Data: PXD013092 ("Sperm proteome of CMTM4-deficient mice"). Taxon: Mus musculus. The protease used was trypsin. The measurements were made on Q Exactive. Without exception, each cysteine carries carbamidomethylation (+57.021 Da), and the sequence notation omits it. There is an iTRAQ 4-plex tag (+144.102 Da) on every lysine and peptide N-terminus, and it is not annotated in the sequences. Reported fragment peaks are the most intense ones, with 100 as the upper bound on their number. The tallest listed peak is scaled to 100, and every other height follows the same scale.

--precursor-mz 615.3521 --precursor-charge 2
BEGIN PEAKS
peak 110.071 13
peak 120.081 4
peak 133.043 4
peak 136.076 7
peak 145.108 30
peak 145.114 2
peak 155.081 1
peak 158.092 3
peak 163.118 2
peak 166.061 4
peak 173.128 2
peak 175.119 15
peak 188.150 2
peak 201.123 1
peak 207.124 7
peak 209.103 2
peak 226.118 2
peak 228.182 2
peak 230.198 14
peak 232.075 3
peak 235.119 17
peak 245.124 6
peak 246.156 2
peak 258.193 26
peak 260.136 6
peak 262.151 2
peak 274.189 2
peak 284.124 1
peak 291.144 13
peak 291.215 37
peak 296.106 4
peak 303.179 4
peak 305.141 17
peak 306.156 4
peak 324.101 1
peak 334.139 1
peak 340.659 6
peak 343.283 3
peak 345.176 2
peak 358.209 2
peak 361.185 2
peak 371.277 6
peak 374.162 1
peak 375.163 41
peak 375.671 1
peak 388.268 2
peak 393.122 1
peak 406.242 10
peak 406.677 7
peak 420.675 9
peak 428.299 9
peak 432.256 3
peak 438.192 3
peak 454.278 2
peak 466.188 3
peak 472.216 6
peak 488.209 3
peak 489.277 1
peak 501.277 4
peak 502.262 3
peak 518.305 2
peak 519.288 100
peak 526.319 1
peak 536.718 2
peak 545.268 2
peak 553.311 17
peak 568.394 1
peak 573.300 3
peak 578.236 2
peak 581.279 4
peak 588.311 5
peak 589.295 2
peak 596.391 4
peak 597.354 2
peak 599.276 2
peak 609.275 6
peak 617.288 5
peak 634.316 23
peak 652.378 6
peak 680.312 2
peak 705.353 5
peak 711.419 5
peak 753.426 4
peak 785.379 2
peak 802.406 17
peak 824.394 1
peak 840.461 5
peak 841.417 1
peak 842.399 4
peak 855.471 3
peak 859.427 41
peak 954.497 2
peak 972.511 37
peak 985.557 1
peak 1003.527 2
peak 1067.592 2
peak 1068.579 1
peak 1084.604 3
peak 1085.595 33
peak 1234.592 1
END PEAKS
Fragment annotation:
m/z 175.119: y1
m/z 262.151: y2
m/z 432.256: y4
m/z 519.288: y5
m/z 634.316: y6
m/z 705.353: y7
m/z 802.406: y8
m/z 859.427: y9
m/z 972.511: y10
m/z 258.193: b1
m/z 371.277: b2
m/z 428.299: b3
m/z 596.391: b5
m/z 711.419: b6
m/z 855.471: b8
m/z 158.092: y1-NH3
m/z 245.124: y2-NH3
m/z 358.209: y3-NH3
m/z 501.277: y5-H2O
m/z 502.262: y5-NH3
m/z 617.288: y6-NH3
m/z 785.379: y8-NH3
m/z 841.417: y9-H2O
m/z 842.399: y9-NH3
m/z 954.497: y10-H2O
m/z 230.198: a1
m/z 343.283: a2
m/z 568.394: a5
m/z 155.081: int GP
m/z 173.128: int LS-CO
m/z 201.123: int LS
m/z 226.118: int GPA
m/z 284.124: int PAN(+0.98)
m/z 345.176: int SGLS
m/z 145.108: intact tag
Assignment: LLGPAN(+0.98)SGLSR
Probability: 0.99
Modified residues: deamidation on N6
Chemical formula: C50[13C]3H92N15[15N]O17
Theoretical neutral mass: 1228.6897 Da
Mass error: -0.1 ppm
Intensity explained: 51%
From protein: Nucleoside diphosphate kinase homolog 7 (Nme7, Q9QXL8)
Position in protein: 194-204
Measured neutral mass: 1228.690 Da
Order taken from the database: none